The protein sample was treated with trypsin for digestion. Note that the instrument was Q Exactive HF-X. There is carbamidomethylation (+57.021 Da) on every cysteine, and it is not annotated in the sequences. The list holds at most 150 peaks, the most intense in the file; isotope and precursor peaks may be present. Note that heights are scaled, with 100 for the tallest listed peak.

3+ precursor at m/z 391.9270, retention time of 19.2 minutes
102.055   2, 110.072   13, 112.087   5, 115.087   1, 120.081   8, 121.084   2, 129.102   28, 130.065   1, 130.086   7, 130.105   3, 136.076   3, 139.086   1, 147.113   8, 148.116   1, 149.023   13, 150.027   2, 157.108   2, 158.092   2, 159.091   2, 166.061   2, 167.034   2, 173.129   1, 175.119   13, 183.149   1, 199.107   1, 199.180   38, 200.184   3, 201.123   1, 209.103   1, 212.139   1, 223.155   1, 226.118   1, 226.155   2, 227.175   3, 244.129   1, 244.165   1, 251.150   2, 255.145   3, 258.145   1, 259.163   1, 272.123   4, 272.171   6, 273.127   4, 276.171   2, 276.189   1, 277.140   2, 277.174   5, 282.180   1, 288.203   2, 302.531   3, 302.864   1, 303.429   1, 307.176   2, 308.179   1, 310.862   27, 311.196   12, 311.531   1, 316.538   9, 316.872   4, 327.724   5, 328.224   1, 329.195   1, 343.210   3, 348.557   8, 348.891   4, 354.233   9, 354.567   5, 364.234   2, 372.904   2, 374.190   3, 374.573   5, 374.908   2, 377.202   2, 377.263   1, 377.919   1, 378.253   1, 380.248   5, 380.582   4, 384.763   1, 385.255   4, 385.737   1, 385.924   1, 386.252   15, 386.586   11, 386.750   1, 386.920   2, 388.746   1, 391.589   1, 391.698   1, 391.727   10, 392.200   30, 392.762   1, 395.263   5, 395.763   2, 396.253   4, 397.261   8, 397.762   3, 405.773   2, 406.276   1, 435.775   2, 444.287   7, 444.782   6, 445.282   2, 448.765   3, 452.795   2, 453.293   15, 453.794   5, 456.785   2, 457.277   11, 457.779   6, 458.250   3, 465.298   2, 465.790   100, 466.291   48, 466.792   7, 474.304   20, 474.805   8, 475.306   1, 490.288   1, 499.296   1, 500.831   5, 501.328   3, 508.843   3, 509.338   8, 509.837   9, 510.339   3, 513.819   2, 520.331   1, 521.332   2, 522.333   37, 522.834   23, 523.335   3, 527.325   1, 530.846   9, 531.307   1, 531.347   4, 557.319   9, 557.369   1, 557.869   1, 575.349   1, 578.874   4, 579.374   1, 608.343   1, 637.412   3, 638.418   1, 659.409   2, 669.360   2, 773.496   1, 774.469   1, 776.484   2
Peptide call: LIHRLRLPR (prob. 0.99)
PTMs: none
Calculated monoisotopic mass: 1172.7618 Da
Mass error: -2.3 ppm
Share of listed intensity explained: 53%
Residues whose order the peaks leave open: L5-R6
Peak labels:
y1: 175.119
y2: 272.171
y3: 385.255
y5++: 327.724
y6++: 405.773
y7++: 474.304
y7+++: 316.538
y8++: 530.846
y8+++: 354.233
b2: 227.175
b3: 364.234
b4: 520.331
b6++: 395.263
y1-H2O: 157.108
y1-NH3: 158.092
y2-NH3: 255.145
y5-NH3: 637.412
y6-NH3++: 397.261
y7-NH3++: 465.790
y8-NH3++: 522.333
a2: 199.180
prec-H2O+++: 385.924
prec-NH3+++: 386.252
int IH-CO: 223.155
int IH: 251.150
H immonium: 110.072
R-NH3 immonium: 112.087
a2 isotope: 200.184
y7+++ isotope: 316.872
y5++ isotope: 328.224
y8+++ isotope: 354.567
prec-NH3+++ isotope: 386.586
prec-NH3+++ 2nd isotope: 386.920
b6++ isotope: 395.763
y6-NH3++ isotope: 397.762
y6++ isotope: 406.276
y7-NH3++ isotope: 466.291
y7-NH3++ 2nd isotope: 466.792
y7++ isotope: 474.805
y7++ 2nd isotope: 475.306
y8-NH3++ isotope: 522.834
y8-NH3++ 2nd isotope: 523.335
y8++ isotope: 531.347
y5-NH3 isotope: 638.418